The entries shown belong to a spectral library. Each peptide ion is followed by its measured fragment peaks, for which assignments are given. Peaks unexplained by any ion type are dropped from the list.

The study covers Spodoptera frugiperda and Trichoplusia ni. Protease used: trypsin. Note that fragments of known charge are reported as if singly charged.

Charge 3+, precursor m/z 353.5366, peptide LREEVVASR
112.087 [34] = R-NH3 immonium,
143.118 [107] = int(VA-CO),
158.092 [132] = y1-NH3,
159.077 [31] = int(AS),
171.113 [47] = int(VA),
175.119 [353] = y1,
245.124 [120] = y2-NH3,
253.166 [134] = b2-NH3,
262.151 [194] = y2,
270.192 [78] = b2,
315.177 [68] = y3-H2O,
316.160 [64] = y3-NH3,
333.188 [904] = y3,
371.240 [48] = a3,
381.224 [34] = b3-H2O,
382.207 [29] = b3-NH3,
399.235 [101] = b3,
414.244 [29] = y4-H2O,
432.257 [453] = y4,
500.283 [421] = a4,
528.278 [999] = b4,
599.351 [309] = a5,
627.346 [369] = b5
Estimated confidence: 99%

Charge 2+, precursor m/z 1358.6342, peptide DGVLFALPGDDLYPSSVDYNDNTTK
120.081 [104] = F immonium,
129.102 [75] = y1-H2O,
219.112 [93] = int(FA),
233.165 [100] = int(LF-CO),
244.130 [102] = a3,
261.160 [202] = int(LF),
270.108 [181] = int(PGD),
270.181 [188] = int(GVL),
272.124 [626] = b3,
332.196 [217] = int(LFA),
385.135 [284] = int(PGDD),
385.208 [194] = b4,
463.251 [125] = y4,
498.219 [150] = int(PGDDL),
532.275 [105] = b5,
575.319 [231] = a6,
585.300 [149] = b6-H2O,
603.315 [419] = b6,
661.284 [165] = int(PGDDLY),
692.322 [162] = y6,
855.384 [279] = y7,
970.409 [202] = y8,
1156.511 [104] = y10,
1322.578 [200] = y12-H2O,
1340.597 [999] = y12,
1503.657 [152] = y13,
2000.874 [388] = y18
Estimated confidence: 99%

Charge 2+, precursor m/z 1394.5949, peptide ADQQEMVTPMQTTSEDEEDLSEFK
240.098 [466] = int(QE-H2O),
244.093 [265] = int(DQ),
257.124 [378] = int(QQ),
258.108 [378] = int(QE),
294.181 [428] = y2,
315.130 [436] = b3,
357.159 [276] = int(PMQ),
386.166 [200] = int(QQE),
389.148 [359] = int(QEM),
443.192 [581] = b4,
501.192 [308] = int(DQQE),
510.257 [392] = y4,
554.221 [230] = b5-H2O,
555.207 [214] = b5-NH3,
572.232 [919] = b5,
623.341 [304] = y5,
686.248 [202] = b6-NH3,
703.269 [362] = b6,
738.365 [239] = y6,
785.308 [241] = b7-NH3,
802.341 [203] = b7,
867.405 [221] = y7,
885.372 [188] = b8-H2O,
996.454 [327] = y8,
1111.479 [347] = y9,
1327.555 [354] = y11,
1428.607 [232] = y12,
1529.646 [277] = y13,
1640.691 [212] = y14-NH3,
1885.803 [999] = y16
Estimated confidence: 99%

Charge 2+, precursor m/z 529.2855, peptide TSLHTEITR
110.072 [999] = H immonium,
158.092 [55] = y1-NH3,
161.092 [124] = a2,
171.076 [55] = b2-H2O,
175.119 [276] = y1,
189.087 [153] = b2,
223.156 [59] = int(LH-CO),
239.114 [83] = int(HT),
251.150 [134] = int(LH),
259.140 [73] = y2-NH3,
276.167 [41] = y2,
284.160 [51] = b3-H2O,
389.250 [115] = y3,
518.294 [175] = y4,
619.341 [706] = y5,
738.389 [622] = y6-H2O,
756.400 [869] = y6,
851.474 [106] = y7-H2O,
869.483 [157] = y7,
938.507 [42] = y8-H2O
Estimated confidence: 99%

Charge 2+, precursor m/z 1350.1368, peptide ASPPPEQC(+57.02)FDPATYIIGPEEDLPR
167.118 [34] = int(PP-CO),
175.119 [54] = y1,
195.113 [55] = int(PP),
227.103 [48] = int(PE),
238.119 [44] = b3-H2O,
255.146 [30] = y2-NH3,
272.172 [112] = y2,
324.155 [43] = int(PPE),
353.181 [30] = b4,
355.161 [47] = int(PEQ),
385.256 [315] = y3,
421.208 [95] = int(PPPE),
452.214 [55] = int(PPEQ),
500.282 [46] = y4,
549.267 [78] = int(PPPEQ),
629.327 [57] = y5,
777.286 [104] = int(PEQC(+57.02)FD),
855.420 [105] = y7,
912.441 [435] = y8,
1025.527 [193] = y9,
1138.609 [58] = y10,
1402.715 [73] = y12,
1570.810 [999] = y14,
1832.910 [68] = y16,
1992.939 [67] = y17,
2347.101 [67] = y20,
2426.137 [29] = y21-H2O,
2444.154 [395] = y21
Estimated confidence: 99%